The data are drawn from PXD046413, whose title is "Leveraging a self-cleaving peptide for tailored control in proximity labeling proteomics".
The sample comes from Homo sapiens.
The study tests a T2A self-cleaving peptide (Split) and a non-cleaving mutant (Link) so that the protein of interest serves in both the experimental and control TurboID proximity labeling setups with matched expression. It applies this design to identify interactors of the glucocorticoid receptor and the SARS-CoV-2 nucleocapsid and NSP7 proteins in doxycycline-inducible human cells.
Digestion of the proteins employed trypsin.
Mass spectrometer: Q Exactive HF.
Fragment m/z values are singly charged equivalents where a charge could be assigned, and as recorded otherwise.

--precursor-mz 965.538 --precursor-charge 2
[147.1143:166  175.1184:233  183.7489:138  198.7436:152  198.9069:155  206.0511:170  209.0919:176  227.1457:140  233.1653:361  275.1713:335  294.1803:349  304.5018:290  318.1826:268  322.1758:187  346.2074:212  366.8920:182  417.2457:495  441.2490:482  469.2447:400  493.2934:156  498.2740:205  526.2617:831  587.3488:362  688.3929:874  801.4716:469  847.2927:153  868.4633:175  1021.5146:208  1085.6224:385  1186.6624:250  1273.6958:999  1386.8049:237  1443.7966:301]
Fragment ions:
m/z 147.1143: y(1)
m/z 275.1713: y(3)
m/z 346.2074: y(4)
m/z 417.2457: y(5)
m/z 587.3488: y(7)
m/z 688.3929: y(8)
m/z 801.4716: y(9)
m/z 1085.6224: y(12)
m/z 1186.6624: y(13)
m/z 1273.6958: y(14)
m/z 1386.8049: y(15)
m/z 1443.7966: y(16)
m/z 209.0919: b(2)-H2O
m/z 322.1758: b(3)-H2O
m/z 469.2447: b(4)-H2O
m/z 526.2617: b(5)-H2O
Candidate: EPLFGISTGNLITGLAAGAK - 99%
Modifications: none | Formula: C87H144N22O27 | Calculated mass: 1929.0571 Da | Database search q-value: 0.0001 | Taxon: Homo sapiens | Precursor neutral mass: 1929.061 Da